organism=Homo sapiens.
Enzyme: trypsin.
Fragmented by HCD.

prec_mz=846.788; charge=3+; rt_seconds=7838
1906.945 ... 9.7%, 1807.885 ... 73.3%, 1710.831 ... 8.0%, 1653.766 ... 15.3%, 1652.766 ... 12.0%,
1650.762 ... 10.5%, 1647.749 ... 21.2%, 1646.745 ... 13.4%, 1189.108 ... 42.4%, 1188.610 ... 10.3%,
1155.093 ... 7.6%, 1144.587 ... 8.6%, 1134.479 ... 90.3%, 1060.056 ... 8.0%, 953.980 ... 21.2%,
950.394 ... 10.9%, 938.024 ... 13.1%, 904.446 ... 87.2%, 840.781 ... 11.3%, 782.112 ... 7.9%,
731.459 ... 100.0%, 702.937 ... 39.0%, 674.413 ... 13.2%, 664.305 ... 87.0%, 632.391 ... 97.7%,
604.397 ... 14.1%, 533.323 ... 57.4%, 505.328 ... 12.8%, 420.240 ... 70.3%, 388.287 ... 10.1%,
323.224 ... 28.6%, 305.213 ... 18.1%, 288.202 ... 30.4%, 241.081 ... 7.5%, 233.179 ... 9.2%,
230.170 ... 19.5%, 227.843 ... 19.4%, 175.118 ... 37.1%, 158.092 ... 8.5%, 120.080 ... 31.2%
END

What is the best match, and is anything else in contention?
{"[TMTpro]-DLVVPGSK[TMTpro]PSGNDSC[Carbamidomethyl]ELR": "very strong"}

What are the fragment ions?
158.092 y1-NH3, 175.118 y1, 288.202 y2, 305.213 tag ion, 420.240 b1, 505.328 a2, 533.323 b2, 604.397 a3, 632.391 b3, 664.305 y5, 674.413 int. PGSK[TMTpro], 702.937 b8++, 731.459 b4, 840.781 precursor-H2O+++, 904.446 y14++, 938.024 b13++, 950.394 y8, 953.980 y15++, 1060.056 y17++, 1134.479 y10, 1710.831 y13, 1807.885 y14, 1906.945 y15

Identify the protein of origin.
Dual specificity protein kinase TTK (TTK, P33981), residues 308 to 325.

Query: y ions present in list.
y1, y2, y5, y8, y10, y13, y14, y15 and y17.

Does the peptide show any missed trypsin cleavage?
None present.